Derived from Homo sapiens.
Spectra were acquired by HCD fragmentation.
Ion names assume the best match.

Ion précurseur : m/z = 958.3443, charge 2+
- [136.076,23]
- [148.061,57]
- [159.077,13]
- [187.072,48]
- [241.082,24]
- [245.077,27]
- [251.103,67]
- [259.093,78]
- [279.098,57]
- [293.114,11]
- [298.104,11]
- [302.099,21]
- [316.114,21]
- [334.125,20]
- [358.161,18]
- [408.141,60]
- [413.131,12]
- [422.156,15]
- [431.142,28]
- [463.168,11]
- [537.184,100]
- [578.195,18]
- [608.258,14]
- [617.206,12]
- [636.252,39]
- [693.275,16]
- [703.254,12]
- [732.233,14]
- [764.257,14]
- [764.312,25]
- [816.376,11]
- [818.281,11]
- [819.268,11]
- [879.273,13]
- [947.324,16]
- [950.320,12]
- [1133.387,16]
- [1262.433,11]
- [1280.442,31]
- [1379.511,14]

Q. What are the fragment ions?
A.
148.06	y1 +E
334.13	y3 +GE
463.17	y4 +E
578.20	y5 +D
764.26	y7 +GE
950.32	y9 +AD
1280.44	y13
1379.51	y14 +V
279.10	b2 +DY
408.14	b3 +E
537.18	b4 +E
636.25	b5 +V
693.28	b6 +G
764.31	b7 +A
259.09	y2-H2O
316.11	y3-H2O
1262.43	y13-H2O
251.10	a2
608.26	a5
159.08	int(SA)
187.07	int(AD)
245.08	int(ED)
293.11	int(YE)
302.10	int(DGE)
358.16	int(EEV)
422.16	int(YEE)
431.14	int(GEDE)
136.08	imm(Y)

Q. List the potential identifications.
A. DYEEVGADSADGEDEGEE
How sure: confident

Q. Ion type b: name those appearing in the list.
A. b2, b3, b4, b5, b6 and b7.

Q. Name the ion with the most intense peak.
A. The m/z 537.184 peak is b4, meaning the first 4 residues (DYEE), charge 1+.

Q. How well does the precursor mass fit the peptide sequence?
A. Taking 958.3454 as the calculated m/z, the error equals -1.2 ppm.

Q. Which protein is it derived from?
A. Tubulin alpha-1C chain (TUBA1C, Q9BQE3), residues 431 to 448.